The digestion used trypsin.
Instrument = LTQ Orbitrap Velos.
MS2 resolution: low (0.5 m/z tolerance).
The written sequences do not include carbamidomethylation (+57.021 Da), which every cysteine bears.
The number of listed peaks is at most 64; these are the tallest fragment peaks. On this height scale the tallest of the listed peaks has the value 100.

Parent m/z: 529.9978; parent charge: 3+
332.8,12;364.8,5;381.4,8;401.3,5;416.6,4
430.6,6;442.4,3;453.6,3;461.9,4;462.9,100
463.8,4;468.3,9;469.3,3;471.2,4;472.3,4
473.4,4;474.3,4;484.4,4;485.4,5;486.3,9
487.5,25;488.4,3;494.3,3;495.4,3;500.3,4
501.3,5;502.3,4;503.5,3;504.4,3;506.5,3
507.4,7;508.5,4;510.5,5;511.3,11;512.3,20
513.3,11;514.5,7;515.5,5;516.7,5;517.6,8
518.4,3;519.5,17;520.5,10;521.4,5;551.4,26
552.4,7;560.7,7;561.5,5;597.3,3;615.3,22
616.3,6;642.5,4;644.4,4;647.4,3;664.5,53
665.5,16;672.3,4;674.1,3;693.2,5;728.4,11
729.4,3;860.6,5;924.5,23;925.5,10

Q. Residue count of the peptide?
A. The peptide has 14 residues.

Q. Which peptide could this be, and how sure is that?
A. KLPLVIPVLFYTGK - 0.99

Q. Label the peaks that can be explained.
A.
b6(2+) 332.8
b7(2+) 381.4
y8(2+) 462.9
y4 468.3
y4 13C 469.3
b9(2+) 487.5
y9(2+) 519.5
b5 551.4
b5 13C 552.4
y5-H2O 597.3
y5 615.3
b11(2+) 642.5
b6-NH3 647.4
b6 664.5
b6 13C 665.5
y6 728.4
y6 13C 729.4
b8 860.6
y8 924.5
y8 13C 925.5

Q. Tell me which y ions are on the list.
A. y4, y5, y6, y8 and y9.